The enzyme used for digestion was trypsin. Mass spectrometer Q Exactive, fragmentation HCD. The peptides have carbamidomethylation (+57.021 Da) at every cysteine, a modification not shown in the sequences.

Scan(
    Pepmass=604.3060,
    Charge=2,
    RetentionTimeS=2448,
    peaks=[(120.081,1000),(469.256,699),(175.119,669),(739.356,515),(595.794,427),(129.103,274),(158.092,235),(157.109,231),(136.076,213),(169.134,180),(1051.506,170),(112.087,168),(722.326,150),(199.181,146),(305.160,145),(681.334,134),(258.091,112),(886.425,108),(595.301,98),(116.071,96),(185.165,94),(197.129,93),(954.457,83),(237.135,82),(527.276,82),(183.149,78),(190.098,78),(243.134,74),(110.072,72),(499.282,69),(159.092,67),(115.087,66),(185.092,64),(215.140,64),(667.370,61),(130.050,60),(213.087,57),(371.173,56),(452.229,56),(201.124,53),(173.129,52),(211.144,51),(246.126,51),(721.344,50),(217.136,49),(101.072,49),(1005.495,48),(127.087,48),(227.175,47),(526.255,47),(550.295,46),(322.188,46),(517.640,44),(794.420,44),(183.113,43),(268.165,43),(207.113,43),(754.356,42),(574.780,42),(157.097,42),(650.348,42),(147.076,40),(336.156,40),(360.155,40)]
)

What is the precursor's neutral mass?
1206.597 Da, i.e. (m/z − 1.00728) × 2.

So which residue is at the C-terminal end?
Arginine, written R.

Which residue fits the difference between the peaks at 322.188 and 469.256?
Observed difference: 147.068. Matching residue: phenylalanine (F). Residue mass: 147.068.

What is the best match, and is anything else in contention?
  RPCIPDFFR | 99%

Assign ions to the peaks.
112.087 = imm. R-NH3, 120.081 = imm. F, 157.109 = y1-H2O, 158.092 = y1-NH3, 175.119 = y1, 183.149 = IP-CO internal, 185.092 = PD-CO internal, 211.144 = IP internal, 213.087 = PD internal, 237.135 = b2-NH3, 258.091 = PC internal, 305.160 = y2-NH3, 322.188 = y2, 360.155 = PDF internal, 371.173 = PCI internal, 452.229 = y3-NH3, 469.256 = y3, 499.282 = a4, 526.255 = y8²⁺, 527.276 = b4, 595.301 = p-H2O²⁺, 595.794 = p-NH3²⁺, 681.334 = y5, 721.344 = b6-H2O, 722.326 = b6-NH3, 739.356 = b6, 794.420 = y6, 886.425 = b7, 954.457 = y7, 1051.506 = y8

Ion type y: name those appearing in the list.
y1, y2, y3, y5, y6, y7 and y8.

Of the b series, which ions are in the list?
b4, b6 and b7.